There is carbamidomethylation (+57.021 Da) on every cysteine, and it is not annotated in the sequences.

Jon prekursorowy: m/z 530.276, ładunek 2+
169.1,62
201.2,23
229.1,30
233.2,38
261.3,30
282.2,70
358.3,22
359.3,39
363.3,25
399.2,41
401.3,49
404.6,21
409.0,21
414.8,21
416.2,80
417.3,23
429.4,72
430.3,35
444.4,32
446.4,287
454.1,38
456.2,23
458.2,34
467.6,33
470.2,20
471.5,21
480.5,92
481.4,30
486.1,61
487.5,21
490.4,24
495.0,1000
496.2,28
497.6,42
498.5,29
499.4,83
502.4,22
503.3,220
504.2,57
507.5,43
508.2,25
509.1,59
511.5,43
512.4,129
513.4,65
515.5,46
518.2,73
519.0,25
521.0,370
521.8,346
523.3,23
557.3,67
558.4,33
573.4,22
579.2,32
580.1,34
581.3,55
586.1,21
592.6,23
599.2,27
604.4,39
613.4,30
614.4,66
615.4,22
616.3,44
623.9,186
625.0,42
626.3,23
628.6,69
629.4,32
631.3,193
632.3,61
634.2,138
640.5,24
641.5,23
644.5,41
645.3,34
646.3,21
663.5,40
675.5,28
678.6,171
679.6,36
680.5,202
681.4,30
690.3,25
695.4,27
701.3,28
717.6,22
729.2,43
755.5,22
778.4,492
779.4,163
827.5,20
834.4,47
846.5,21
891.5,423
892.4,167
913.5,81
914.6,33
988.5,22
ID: APIFQSGPDK
Estimated probability: 0.99
Monoisotopic mass: 1058.5397 Da | Matched intensity: 54% | Cleavages seen: 8 of 9 | Precursor neutral mass: 1058.537 Da | Order not fixed by the main ion series: P8-D9
Ions assigned:
ion	m/z
b2	169.1
b3	282.2
y4-NH3	399.2
a4	401.3
y4	416.2
y4 13C	417.3
b4	429.4
y8++	446.4
y9++	495.0
y5	503.3
y5 13C	504.2
prec-H2O++	521.0
b5	557.3
b5 13C	558.4
b6-H2O	626.3
y6	631.3
y6 13C	632.3
b7	701.3
y7	778.4
y7 13C	779.4
y8	891.5
y8 13C	892.4
b9	913.5
b9 13C	914.6
y9	988.5

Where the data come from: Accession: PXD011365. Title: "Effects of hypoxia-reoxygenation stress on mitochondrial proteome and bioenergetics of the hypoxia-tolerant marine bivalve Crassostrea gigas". The sample is from Magallana gigas. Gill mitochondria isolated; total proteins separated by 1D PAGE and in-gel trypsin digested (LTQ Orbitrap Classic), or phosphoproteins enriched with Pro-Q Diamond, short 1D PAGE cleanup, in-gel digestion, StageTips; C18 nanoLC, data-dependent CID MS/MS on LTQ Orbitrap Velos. Recorded for this sample: material: gill mitochondria; extract: phosphoprotein-enriched mitochondrial proteins. The protease used was trypsin. Fragment tolerance: 0.5 m/z.